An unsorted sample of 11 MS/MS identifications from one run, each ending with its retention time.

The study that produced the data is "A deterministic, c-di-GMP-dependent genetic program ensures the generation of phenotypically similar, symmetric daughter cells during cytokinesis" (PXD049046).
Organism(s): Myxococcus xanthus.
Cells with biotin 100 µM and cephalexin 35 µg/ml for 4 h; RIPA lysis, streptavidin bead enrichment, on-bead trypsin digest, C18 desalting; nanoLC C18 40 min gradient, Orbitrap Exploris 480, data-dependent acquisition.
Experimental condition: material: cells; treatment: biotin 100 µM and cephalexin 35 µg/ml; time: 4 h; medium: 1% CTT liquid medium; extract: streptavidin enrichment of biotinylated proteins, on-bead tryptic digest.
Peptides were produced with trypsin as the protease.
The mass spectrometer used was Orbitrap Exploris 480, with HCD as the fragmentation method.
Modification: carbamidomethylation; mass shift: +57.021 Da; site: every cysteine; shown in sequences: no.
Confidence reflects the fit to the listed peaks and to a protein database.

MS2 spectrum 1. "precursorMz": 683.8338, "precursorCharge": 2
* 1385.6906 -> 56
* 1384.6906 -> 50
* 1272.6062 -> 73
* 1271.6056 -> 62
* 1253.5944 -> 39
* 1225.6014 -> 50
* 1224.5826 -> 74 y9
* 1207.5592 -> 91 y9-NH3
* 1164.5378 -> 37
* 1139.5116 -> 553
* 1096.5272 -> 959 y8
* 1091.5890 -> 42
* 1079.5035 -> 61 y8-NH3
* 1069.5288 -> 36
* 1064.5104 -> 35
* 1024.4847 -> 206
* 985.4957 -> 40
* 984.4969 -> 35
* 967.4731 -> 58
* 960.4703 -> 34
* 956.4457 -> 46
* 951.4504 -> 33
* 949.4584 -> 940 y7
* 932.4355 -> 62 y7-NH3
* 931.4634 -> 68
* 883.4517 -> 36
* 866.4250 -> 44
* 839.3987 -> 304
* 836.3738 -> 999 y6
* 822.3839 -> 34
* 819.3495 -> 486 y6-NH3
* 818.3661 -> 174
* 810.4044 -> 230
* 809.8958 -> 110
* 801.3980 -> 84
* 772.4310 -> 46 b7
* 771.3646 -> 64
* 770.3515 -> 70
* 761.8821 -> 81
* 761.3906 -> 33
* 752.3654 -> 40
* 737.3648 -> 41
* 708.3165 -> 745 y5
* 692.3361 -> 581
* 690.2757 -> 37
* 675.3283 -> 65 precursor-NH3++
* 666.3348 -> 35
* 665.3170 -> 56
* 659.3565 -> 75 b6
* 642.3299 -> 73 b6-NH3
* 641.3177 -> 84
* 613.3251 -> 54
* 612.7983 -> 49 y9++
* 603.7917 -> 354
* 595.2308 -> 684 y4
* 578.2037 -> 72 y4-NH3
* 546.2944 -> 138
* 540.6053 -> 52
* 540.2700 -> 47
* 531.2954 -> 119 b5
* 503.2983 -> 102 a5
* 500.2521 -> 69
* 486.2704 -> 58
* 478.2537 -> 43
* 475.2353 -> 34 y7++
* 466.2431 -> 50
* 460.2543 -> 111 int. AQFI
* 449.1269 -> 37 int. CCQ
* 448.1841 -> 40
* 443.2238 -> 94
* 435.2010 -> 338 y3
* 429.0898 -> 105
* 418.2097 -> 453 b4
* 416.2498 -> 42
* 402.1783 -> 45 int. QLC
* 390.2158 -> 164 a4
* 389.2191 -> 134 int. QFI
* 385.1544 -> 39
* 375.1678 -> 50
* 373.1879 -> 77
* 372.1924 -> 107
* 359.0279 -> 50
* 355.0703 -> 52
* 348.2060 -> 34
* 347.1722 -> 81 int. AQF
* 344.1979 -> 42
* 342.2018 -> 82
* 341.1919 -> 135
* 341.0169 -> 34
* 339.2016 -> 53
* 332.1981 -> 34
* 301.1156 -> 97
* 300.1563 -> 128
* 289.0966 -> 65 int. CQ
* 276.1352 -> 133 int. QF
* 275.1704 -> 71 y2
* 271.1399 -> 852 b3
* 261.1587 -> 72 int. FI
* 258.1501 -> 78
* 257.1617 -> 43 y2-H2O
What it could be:
* AAQFIQLCCQK, very strong
Probably co-isolated: LIDGQFPEYQR (2+), giving b3 342.2018, y3 466.2431, y5 692.3361, y6 839.3987, y8 1024.4847, y9 1139.5116
RT (min): 20.4

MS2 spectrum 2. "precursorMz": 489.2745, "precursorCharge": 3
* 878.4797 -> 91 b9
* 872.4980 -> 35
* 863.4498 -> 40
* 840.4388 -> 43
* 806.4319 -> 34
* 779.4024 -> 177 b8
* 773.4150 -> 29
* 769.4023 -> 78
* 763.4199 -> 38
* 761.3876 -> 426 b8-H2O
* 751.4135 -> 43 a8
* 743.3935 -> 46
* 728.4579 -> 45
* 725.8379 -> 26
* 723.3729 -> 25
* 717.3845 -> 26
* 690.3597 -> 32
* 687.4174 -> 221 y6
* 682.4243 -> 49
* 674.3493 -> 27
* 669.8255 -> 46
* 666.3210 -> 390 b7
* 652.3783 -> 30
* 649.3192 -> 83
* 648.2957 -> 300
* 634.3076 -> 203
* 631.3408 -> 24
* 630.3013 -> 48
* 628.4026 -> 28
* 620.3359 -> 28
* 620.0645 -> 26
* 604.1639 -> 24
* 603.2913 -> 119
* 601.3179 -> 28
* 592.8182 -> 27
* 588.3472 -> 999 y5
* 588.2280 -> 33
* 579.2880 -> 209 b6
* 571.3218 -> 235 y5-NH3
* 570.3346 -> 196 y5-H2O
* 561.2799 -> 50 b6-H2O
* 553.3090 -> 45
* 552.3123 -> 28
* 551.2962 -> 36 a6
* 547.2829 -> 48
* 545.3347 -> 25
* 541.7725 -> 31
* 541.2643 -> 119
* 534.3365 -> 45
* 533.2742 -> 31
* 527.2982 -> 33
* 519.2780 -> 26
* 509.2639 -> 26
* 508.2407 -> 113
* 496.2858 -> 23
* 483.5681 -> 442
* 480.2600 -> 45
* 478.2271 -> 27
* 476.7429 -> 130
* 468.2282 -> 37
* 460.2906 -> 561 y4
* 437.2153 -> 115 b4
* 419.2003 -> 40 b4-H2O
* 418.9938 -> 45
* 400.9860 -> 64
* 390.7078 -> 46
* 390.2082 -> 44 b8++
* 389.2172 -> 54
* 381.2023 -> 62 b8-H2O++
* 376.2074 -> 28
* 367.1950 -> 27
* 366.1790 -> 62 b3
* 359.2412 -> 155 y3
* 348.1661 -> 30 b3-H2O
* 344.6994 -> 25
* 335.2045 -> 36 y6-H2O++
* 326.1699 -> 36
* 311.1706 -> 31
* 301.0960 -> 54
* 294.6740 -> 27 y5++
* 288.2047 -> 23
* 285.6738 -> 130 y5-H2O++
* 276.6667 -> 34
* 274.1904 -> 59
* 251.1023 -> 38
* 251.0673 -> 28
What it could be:
* EVHAAASLVQTLAR, very strong
RT (min): 25.0

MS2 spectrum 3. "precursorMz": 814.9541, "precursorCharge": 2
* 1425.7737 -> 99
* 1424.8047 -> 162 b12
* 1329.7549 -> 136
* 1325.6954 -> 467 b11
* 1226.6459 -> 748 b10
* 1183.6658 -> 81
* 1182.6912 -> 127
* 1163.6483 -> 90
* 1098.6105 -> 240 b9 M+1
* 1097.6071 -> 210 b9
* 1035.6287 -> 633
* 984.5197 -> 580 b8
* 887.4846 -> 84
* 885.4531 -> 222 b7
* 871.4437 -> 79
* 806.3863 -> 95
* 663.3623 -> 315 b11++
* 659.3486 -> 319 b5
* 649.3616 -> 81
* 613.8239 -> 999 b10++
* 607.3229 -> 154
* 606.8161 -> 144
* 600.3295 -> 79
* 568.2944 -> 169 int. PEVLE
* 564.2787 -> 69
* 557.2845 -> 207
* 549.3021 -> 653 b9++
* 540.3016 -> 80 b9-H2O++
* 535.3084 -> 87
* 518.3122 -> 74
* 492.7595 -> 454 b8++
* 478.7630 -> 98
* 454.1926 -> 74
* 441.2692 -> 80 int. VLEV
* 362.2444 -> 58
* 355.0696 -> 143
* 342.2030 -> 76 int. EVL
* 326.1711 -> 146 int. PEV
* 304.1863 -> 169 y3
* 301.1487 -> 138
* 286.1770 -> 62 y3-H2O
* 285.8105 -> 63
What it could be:
* LREM(ox)IPEVLEVVSV, strong
Probably co-isolated: NSVFFPGGVLPLAVGR (2+), giving b3 301.1487, b8 806.3863, y11 1035.6287, y12 1182.6912
RT (min): 37.5

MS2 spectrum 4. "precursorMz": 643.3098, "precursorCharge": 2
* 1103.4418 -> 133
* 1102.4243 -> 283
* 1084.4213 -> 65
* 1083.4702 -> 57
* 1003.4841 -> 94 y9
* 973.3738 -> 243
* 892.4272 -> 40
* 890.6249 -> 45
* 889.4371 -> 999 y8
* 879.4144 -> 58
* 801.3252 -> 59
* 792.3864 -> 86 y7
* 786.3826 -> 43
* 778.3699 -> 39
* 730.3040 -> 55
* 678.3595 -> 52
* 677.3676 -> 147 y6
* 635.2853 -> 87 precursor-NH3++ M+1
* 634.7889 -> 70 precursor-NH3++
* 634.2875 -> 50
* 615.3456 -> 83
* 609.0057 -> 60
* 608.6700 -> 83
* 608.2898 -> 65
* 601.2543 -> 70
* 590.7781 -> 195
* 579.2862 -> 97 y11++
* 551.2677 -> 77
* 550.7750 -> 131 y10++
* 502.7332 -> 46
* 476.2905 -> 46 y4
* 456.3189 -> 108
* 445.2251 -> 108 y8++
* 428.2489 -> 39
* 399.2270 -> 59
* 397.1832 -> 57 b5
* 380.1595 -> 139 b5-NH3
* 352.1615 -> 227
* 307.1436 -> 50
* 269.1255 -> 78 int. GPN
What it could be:
* AGGPNPDSNSTLR, very strong
RT (min): 10.1

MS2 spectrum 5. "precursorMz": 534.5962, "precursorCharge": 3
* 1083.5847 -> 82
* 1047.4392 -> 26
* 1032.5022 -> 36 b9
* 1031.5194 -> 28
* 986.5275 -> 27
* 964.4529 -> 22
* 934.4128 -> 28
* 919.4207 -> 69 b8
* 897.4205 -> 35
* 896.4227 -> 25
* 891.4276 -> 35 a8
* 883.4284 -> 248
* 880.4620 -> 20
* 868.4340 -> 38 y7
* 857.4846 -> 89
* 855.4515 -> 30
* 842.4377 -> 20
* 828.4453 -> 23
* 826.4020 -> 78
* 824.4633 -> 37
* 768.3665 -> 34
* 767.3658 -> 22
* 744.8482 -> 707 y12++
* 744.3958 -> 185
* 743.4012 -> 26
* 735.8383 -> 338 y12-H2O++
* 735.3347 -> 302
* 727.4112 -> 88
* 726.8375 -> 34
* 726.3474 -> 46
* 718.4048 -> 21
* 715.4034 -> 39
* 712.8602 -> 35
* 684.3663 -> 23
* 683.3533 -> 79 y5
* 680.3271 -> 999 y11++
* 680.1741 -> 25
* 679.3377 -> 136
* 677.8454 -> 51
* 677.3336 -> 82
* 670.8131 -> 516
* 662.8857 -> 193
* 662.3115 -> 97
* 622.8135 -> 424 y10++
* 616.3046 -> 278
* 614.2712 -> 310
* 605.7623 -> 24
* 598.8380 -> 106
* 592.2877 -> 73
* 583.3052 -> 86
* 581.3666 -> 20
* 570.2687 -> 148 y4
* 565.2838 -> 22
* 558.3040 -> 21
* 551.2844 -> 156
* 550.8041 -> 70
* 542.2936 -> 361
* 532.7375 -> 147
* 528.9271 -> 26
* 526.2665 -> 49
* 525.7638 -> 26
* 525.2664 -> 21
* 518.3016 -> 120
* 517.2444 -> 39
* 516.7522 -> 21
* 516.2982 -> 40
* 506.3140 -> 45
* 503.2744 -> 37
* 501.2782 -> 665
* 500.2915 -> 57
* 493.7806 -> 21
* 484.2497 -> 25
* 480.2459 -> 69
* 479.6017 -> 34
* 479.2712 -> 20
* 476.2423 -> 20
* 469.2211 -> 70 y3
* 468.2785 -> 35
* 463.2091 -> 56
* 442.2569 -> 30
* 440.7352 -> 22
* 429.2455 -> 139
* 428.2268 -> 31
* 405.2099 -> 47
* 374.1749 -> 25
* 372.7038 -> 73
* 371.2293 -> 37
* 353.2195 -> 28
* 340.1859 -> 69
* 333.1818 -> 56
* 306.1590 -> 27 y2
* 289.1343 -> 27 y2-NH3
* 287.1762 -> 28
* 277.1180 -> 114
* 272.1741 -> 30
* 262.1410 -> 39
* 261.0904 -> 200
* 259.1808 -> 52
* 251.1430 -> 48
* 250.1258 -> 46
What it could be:
* LEDGRYGQLTYMR, very strong
Probably co-isolated: FEKLPELKDPTQR (3+), giving b2 277.1180, b3 405.2099, y4 501.2782, y5 616.3046, b6 744.3958, y7 857.4846, y8 986.5275, y9 1083.5847
RT (min): 19.2

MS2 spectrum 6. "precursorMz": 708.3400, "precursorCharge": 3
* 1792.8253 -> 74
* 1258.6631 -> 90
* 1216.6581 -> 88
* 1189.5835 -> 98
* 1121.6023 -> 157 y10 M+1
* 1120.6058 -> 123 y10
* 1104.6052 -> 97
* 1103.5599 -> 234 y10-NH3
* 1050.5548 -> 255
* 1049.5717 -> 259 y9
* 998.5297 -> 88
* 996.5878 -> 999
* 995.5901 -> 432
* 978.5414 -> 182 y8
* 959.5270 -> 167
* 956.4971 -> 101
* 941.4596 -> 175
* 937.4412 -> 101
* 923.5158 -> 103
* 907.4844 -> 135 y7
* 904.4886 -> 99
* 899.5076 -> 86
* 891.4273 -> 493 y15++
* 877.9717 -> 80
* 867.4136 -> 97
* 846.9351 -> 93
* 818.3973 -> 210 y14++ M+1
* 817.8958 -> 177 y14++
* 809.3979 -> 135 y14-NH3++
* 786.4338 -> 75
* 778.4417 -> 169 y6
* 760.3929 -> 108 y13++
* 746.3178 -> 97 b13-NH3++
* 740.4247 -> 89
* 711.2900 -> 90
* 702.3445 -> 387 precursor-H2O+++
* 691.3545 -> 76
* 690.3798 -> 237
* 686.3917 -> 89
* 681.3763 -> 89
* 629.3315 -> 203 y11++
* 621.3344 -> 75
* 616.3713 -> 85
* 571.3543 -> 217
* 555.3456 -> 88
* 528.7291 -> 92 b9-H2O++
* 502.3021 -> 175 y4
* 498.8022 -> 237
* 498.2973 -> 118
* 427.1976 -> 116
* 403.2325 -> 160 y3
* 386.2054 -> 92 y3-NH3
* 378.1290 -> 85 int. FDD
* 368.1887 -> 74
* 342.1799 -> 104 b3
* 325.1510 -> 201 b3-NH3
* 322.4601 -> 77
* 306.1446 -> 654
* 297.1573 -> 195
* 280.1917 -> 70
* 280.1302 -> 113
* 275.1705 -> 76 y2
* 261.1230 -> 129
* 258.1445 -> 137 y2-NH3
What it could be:
* QNVFDDFHAAAEYLVQQK, strong
RT (min): 36.1

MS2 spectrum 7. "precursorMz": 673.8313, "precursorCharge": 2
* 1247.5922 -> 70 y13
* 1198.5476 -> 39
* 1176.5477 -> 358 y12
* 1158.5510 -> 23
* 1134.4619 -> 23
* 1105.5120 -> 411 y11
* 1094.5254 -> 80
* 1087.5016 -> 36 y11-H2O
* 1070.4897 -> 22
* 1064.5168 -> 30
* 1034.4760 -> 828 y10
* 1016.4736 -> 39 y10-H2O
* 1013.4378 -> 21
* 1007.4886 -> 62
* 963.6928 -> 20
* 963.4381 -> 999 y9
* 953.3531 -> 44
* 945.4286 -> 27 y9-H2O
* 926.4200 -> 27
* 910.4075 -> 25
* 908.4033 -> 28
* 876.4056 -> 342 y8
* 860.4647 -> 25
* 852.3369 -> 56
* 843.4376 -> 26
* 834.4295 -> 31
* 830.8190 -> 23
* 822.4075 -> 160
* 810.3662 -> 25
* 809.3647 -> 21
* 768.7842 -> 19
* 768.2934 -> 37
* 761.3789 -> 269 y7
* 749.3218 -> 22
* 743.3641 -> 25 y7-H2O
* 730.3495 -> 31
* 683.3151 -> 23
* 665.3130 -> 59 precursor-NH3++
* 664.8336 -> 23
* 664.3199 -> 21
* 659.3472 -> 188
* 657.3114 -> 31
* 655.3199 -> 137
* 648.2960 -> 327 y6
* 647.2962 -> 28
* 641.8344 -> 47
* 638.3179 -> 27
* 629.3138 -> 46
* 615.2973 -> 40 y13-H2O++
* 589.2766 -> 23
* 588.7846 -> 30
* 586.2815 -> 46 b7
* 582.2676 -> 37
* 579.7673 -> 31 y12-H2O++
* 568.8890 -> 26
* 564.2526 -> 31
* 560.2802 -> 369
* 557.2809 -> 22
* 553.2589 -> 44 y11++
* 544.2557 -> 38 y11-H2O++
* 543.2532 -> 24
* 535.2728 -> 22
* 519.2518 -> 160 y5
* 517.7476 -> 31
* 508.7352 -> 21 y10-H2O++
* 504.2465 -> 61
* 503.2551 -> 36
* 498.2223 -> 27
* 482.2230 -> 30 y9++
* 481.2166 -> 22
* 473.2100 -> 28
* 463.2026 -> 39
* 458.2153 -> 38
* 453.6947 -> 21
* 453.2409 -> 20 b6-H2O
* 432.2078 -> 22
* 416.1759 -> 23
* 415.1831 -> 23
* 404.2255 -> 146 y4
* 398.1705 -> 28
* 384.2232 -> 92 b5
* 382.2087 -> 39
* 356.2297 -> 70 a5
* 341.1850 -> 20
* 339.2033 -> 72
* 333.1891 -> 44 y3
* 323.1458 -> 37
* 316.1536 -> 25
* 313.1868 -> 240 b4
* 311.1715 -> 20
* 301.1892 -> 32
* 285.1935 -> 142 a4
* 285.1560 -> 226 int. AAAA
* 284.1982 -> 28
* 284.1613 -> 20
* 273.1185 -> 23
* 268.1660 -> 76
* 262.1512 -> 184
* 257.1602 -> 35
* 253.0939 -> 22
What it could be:
* VAAAASDLEDASAR, very strong
RT (min): 13.9

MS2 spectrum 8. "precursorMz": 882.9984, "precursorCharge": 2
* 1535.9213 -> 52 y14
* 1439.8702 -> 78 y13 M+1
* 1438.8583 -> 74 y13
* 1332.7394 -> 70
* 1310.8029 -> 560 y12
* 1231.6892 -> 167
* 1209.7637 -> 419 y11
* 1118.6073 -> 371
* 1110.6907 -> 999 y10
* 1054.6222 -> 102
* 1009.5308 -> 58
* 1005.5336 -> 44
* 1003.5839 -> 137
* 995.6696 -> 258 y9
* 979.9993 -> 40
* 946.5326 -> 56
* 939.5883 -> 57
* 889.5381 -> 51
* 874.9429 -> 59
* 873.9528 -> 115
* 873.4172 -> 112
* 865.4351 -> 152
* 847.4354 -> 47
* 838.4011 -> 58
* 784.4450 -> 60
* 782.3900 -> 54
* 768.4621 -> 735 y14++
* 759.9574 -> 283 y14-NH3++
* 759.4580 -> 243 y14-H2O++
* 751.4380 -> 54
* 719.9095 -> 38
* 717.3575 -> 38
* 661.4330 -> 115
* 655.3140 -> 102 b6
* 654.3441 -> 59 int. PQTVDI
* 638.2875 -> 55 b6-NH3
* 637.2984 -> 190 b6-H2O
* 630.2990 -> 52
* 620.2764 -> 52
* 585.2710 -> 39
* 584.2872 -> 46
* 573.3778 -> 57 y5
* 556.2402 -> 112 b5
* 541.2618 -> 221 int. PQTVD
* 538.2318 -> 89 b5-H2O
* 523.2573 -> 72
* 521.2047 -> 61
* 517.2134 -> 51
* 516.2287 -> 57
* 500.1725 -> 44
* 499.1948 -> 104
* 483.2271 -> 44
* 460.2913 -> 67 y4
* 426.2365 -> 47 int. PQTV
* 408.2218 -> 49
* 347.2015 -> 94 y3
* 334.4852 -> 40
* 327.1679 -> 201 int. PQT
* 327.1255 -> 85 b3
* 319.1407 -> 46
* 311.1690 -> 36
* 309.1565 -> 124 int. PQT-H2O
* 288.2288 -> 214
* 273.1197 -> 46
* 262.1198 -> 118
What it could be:
* NDPQTVDIPVILLTAR, very strong
RT (min): 37.0

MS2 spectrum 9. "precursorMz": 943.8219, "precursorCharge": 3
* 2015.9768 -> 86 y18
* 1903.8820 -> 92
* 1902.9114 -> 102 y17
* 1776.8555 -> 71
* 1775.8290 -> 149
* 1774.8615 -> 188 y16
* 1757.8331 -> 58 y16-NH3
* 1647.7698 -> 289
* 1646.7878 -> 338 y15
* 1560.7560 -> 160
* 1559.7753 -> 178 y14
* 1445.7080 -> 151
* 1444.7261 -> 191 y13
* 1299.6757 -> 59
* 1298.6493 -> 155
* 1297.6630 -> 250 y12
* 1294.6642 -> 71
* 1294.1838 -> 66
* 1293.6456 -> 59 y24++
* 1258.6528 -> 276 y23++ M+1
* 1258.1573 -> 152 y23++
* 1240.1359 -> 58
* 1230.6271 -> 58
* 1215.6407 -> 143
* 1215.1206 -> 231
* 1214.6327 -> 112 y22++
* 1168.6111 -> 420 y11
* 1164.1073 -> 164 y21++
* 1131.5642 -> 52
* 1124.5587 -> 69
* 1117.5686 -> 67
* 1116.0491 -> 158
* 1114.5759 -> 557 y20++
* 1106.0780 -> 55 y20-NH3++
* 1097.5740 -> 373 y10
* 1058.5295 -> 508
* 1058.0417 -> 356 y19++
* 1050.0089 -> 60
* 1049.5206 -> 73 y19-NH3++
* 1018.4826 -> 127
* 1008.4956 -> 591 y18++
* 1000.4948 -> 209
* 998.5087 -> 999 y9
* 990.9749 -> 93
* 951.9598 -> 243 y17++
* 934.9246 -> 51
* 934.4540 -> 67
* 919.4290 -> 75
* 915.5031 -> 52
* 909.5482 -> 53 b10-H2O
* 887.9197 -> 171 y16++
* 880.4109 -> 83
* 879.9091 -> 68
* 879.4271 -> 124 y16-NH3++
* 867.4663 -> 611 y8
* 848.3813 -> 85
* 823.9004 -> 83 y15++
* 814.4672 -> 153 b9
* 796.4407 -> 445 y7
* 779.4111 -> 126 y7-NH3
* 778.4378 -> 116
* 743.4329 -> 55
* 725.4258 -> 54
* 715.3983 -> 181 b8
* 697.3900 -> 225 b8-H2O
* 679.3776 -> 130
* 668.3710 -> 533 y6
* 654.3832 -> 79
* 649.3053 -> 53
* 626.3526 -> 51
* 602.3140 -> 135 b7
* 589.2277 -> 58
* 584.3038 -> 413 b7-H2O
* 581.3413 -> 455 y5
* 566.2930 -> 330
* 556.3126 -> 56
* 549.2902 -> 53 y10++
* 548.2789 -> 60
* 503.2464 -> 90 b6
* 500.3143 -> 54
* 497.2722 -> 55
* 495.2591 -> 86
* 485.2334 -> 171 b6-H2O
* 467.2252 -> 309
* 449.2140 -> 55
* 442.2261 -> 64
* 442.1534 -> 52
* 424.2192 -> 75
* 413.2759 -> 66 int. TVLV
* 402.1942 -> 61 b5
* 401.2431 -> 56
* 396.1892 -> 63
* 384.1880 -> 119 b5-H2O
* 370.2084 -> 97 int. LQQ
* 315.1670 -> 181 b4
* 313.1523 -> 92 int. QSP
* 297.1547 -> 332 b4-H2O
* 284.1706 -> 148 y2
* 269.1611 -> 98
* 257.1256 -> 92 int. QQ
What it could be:
* AATASTVLVLQQSDFEAVMAQSPSLHK, very strong
RT (min): 33.3

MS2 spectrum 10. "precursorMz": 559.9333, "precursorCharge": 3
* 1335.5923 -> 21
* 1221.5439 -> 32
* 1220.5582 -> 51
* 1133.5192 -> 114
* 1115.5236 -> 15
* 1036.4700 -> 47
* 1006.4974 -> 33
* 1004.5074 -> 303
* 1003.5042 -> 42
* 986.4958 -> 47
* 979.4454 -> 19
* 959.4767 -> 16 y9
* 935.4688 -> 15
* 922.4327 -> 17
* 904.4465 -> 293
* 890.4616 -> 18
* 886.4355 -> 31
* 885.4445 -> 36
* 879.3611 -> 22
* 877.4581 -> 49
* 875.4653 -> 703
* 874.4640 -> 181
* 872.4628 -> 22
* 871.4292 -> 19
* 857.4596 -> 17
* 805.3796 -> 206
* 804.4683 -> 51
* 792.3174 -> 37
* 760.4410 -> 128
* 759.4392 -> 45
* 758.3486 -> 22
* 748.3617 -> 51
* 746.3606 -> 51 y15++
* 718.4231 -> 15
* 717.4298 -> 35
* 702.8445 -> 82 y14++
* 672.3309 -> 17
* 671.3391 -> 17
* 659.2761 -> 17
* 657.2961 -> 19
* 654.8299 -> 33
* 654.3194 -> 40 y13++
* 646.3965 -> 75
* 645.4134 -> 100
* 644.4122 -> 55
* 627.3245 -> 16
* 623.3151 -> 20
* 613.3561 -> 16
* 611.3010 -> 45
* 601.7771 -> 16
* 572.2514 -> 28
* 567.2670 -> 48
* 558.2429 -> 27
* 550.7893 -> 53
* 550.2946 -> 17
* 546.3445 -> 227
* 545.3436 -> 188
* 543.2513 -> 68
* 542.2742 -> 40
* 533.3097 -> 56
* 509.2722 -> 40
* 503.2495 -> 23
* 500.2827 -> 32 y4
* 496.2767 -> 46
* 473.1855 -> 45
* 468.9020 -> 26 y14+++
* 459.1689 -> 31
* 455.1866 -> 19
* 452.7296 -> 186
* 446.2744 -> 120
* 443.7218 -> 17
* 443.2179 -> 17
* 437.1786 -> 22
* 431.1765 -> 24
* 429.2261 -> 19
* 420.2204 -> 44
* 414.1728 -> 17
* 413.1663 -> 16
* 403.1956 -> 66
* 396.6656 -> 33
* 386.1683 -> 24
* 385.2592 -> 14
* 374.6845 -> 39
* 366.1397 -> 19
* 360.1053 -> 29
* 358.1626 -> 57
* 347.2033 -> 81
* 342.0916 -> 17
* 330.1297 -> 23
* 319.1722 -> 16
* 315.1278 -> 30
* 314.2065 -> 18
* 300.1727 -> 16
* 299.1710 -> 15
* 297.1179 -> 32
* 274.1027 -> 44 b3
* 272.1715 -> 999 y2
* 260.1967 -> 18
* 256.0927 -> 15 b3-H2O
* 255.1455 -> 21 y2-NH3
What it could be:
* ADSPGGPHSSGDILDPR, very strong
Probably co-isolated: IEDDVVVTAR (2+), giving y3 347.2033, b3 358.1626, y4 446.2744, b4 473.1855, b5 572.2514, y6 644.4122, y7 759.4392, y8 874.4640, y9 1003.5042
RT (min): 15.0

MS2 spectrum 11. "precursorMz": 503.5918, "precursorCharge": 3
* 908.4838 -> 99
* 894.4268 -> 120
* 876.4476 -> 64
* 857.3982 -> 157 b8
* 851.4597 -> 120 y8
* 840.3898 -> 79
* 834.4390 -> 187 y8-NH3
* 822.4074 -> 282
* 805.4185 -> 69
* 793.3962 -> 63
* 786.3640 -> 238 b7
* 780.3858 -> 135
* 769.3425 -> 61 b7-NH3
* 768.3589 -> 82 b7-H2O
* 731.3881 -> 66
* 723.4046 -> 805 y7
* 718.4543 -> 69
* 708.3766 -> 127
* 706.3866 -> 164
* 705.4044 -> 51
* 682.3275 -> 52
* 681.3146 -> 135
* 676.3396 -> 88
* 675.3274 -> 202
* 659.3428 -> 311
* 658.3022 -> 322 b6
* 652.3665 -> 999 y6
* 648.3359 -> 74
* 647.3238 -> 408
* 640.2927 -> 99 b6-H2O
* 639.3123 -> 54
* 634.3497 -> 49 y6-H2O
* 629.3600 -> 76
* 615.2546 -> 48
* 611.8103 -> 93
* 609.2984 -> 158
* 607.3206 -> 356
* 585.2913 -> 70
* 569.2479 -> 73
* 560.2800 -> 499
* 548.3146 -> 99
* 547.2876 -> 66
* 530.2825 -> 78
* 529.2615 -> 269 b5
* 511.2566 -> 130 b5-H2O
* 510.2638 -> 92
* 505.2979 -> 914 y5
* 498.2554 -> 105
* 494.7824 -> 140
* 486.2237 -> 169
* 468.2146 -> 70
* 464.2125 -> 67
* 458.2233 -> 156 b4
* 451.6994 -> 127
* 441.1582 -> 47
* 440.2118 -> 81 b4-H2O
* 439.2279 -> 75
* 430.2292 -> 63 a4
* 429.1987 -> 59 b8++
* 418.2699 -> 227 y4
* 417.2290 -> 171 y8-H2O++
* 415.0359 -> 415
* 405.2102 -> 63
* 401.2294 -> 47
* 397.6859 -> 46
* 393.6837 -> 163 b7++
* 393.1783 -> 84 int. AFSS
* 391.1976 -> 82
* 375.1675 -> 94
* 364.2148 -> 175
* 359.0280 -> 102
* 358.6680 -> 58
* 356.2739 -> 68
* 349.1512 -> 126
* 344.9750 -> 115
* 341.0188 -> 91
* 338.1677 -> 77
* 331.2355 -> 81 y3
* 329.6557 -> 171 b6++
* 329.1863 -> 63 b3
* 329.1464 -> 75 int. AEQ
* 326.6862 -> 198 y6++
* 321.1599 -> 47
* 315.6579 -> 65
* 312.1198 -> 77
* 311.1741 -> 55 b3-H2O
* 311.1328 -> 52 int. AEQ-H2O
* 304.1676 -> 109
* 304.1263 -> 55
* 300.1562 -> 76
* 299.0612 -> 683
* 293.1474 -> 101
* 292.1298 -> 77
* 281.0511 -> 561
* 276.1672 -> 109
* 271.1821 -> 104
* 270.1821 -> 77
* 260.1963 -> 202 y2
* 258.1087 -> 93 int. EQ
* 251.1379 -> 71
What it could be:
* AKEEAEQAFSSAIK, very strong
RT (min): 17.1